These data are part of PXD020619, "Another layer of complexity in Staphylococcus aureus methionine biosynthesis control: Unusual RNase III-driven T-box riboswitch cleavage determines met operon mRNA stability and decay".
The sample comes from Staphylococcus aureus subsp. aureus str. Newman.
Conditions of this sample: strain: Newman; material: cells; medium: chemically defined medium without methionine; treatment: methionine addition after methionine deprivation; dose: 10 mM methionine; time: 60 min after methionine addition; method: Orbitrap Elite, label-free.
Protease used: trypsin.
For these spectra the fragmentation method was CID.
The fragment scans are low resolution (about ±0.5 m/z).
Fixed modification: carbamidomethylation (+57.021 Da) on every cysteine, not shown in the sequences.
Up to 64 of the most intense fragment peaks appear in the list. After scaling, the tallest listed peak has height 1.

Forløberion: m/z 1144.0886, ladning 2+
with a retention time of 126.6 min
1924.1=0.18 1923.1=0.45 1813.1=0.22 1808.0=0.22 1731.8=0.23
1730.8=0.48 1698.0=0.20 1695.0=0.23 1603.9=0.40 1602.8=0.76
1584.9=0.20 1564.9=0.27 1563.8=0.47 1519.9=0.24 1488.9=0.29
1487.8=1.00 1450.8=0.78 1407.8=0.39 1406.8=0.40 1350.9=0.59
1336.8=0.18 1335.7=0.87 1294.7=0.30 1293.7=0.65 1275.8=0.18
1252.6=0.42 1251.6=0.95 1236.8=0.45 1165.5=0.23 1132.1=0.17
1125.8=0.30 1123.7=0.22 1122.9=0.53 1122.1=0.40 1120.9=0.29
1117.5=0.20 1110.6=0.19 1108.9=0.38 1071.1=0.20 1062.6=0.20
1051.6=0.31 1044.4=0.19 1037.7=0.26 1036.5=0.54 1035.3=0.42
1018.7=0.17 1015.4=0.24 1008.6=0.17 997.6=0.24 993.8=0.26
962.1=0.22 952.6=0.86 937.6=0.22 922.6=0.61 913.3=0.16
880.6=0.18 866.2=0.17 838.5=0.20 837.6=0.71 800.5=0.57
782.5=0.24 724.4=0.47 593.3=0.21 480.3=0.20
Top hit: TVQDIKDHVEAVDIMLDAFK
Certainty: very high
Other possibilities: none in contention
Mods: none | Theoretical neutral mass: 2286.1566 Da | Mass error: +2.6 ppm | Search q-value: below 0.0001 | Species: Staphylococcus aureus | Precursor neutral mass: 2286.163 Da | Residues the ladder does not order: T1-V2, Q3-D4
Annotation:
- 1487.8: y13+
- 1251.6: y11+
- 1335.7: b12+
- 952.6: y8+
- 1450.8: b13+
- 1602.8: y14+
- 837.6: y7+
- 922.6: y16++
- 1350.9: y12+
- 800.5: b7+
- 1036.5: b9+
- 1122.9: y10+
- 1730.8: y15+
- 1563.8: b14+
- 724.4: y6+
- 1923.1: b17+
- 1236.8: b11+
- 1252.6: y11+ isotope
- 1603.9: y14+ isotope
- 1051.6: y9+
- 1488.9: y13+ isotope
- 1564.9: b14+ isotope
- 1037.7: b9+ isotope
- 782.5: b7-H2O+
- 997.6: b18++
- 1695.0: b15+
- 1731.8: y15+ isotope
- 1165.5: b10+
- 962.1: b17++
- 1123.7: y10+ isotope
- 1808.0: b16+
- 937.6: b8+
- 593.3: y5+
- 1071.1: b19++
- 480.3: y4+
- 838.5: y7+ isotope
- 1584.9: y14-H2O+
- 1044.4: y18++
- 1924.1: b17+ isotope
- 1336.8: b12+ isotope
- 866.2: y15++
- 1008.6: a9+
- 1018.7: b9-H2O+